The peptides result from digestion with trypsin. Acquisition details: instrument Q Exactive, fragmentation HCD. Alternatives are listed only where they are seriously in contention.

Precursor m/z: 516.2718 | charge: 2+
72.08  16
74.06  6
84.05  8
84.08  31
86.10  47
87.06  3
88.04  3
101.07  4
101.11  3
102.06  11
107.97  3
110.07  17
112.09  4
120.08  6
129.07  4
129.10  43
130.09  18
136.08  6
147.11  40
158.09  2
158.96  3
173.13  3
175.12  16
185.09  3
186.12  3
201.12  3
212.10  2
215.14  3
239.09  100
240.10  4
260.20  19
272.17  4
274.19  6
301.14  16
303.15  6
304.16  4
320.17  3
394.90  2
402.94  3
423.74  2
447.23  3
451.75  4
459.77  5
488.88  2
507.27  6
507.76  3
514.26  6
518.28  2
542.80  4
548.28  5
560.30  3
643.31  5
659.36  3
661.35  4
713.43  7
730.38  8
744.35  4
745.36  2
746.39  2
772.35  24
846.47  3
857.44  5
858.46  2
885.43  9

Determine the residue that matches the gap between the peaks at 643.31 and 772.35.
They sit 129.04 apart, and that matches glutamate (E) (residue mass 129.04).

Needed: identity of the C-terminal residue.
Lysine [K].

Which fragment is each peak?
84.05 = immonium E-H2O, 84.08 = immonium K-NH3, 86.10 = immonium L/I, 88.04 = immonium D, 101.11 = immonium K, 102.06 = a1, 112.09 = immonium R-NH3, 129.10 = y1-H2O, 130.09 = y1-NH3, 147.11 = y1, 260.20 = y2, 451.75 = y7²⁺, 507.27 = p-H2O²⁺, 507.76 = p-NH3²⁺, 514.26 = b4, 518.28 = y4, 643.31 = b5, 744.35 = a6, 772.35 = b6, 857.44 = a7, 885.43 = b7

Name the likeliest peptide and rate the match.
{"ERLDEELK": 0.98}

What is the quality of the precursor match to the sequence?
The calculated m/z comes out at 516.2720, for an error of -0.4 ppm.

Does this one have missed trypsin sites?
Missed sites: 1, after R2.

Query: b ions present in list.
b4, b5, b6 and b7.

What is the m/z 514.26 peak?
The peak at m/z 514.26 comes from b4, that is, the first 4 residues (ERLD), charge 1+.